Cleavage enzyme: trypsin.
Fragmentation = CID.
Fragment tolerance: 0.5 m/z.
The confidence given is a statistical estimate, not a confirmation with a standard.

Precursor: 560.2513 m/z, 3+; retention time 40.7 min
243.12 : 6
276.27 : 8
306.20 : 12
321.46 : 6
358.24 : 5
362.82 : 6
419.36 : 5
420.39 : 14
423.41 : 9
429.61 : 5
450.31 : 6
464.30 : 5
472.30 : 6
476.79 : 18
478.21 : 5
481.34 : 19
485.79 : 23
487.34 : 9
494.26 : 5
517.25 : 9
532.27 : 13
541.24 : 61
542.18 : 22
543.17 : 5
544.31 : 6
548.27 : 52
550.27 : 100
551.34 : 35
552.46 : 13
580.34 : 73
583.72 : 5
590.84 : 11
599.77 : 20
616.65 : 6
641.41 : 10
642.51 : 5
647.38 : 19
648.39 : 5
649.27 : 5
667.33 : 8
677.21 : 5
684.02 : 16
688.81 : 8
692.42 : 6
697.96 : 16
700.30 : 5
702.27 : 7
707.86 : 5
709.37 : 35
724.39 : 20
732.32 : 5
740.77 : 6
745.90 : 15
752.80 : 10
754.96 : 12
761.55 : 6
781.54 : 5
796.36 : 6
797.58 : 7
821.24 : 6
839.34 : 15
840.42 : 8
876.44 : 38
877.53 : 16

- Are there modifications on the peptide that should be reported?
  Yes, namely oxidation on M13.

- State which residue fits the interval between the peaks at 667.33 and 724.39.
  A gap of 57.06 fits glycine (G), residue mass 57.02.

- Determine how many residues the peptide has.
  It has 15 residues.

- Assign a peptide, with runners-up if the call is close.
  VANPVVEMDGDEM(ox)TR
Probability correct: 0.99
Lower-ranked matches: none found

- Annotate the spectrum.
  y2 = 276.27, y7++ = 420.39, b5-NH3 = 464.30, y8-H2O++ = 476.79, b5 = 481.34, y8++ = 485.79, y9-H2O++ = 541.24, y9++ = 550.27, b6 = 580.34, y10-H2O++ = 590.84, y10++ = 599.77, y5 = 667.33, b7-NH3 = 692.42, y12++ = 697.96, b7 = 709.37, y6 = 724.39, y13-H2O++ = 745.90, b14++ = 752.80, y13++ = 754.96, y7 = 839.34

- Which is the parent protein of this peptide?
  Isocitrate dehydrogenase [NADP] (Q5QGY7), residues 48 to 62 (shared; other genes: 3).

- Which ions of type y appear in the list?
  y2, y5, y6, y7, y8, y9, y10, y12 and y13.

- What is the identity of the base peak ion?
  m/z 550.27 corresponds to y9++, i.e. the last 9 residues (EMDGDEMTR), charge 2+.

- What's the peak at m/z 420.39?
  The ion y7++ accounts for m/z 420.39: the last 7 residues (DGDEMTR), charge 2+.